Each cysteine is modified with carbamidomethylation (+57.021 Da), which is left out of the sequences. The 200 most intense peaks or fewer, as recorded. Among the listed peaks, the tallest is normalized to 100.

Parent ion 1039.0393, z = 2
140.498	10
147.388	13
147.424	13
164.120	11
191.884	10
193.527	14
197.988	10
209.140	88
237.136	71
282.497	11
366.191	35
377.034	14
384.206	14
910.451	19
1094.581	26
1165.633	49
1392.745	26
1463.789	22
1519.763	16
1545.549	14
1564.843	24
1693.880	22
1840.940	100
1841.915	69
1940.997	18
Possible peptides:
1. HVFETANLAAITSTGEFLR [90%]
Modifications: none
Precursor mass error: +0.0 ppm
Source protein: AP-3 complex subunit beta (LOC113493788, A0A7E5VH10)
Protein's organism: Trichoplusia ni
Precursor neutral mass: 2076.064 Da
Peaks accounted for: 1840.940: y17, 209.140: a2, 237.136: b2, 1165.633: y11, 366.191: b3-H2O, 1392.745: y13, 1094.581: y10, 1564.843: y15, 1463.789: y14, 1693.880: y16, 910.451: y8, 384.206: b3

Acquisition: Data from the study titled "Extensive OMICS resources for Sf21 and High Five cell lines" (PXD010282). The study's record names Spodoptera frugiperda and Trichoplusia ni. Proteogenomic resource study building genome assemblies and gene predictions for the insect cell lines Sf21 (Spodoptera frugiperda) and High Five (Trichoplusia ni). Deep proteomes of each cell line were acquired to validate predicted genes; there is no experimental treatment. Sample conditions: strain: High Five; material: cells; extract: tryptic peptides, high pH reversed-phase prefractionated; method: MaxQuant Andromeda peak list, HCD FTMS. Proteolytic enzyme: trypsin. Fragment peaks have been charge-reduced to 1+ wherever their charge could be determined.